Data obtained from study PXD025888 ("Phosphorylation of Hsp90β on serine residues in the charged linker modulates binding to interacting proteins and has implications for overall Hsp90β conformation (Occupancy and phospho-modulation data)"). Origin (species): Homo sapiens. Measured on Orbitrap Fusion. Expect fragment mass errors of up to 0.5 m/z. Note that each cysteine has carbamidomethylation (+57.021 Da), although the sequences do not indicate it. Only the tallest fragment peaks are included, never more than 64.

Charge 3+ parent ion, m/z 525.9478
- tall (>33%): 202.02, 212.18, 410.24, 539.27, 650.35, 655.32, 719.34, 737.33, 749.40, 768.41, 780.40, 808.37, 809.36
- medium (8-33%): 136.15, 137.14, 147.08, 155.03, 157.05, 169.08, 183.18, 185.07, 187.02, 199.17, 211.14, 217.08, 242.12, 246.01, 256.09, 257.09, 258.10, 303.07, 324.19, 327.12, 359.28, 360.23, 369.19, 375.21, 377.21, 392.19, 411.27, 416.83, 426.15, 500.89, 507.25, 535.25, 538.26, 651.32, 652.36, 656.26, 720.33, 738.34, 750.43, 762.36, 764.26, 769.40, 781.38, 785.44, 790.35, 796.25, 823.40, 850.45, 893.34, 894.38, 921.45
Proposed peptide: R(+10)PISADSAIMNPASK(+8)
Assignment confidence: 0.99
Molecular formula: C53[13C]12H112N14[15N]6O22S
Calculated monoisotopic mass: 1574.8205 Da
Precursor error: +0.7 ppm
Matched intensity: 48%
Cleavages seen: 10 of 14
Protein match: Clathrin heavy chain 1 (CLTC, Q00610)
Residues: 64-78
Observed mass: 1574.822 Da
Order not shown by the fragments: R1-I3, S4-A5, M10-N11
Ions assigned: 155.03 [y(1)], 242.12 [y(2)], 157.05 [y(3)++], 410.24 [y(4)], 655.32 [y(6)], 768.41 [y(7)], 377.21 [b(3)], 535.25 [b(5)], 650.35 [b(6)], 737.33 [b(7)], 369.19 [b(7)++], 808.37 [b(8)], 921.45 [b(9)], 137.14 [y(1)-H2O], 392.19 [y(4)-H2O], 359.28 [b(3)-H2O], 719.34 [b(7)-H2O], 360.23 [b(3)-NH3 or b(7)-H2O++], 411.27 [y(4) M+1], 651.32 [b(6) M+1], 656.26 [y(6) M+1], 720.33 [b(7)-H2O M+1], 738.34 [b(7) M+1], 769.40 [y(7) M+1], 809.36 [b(8) M+1]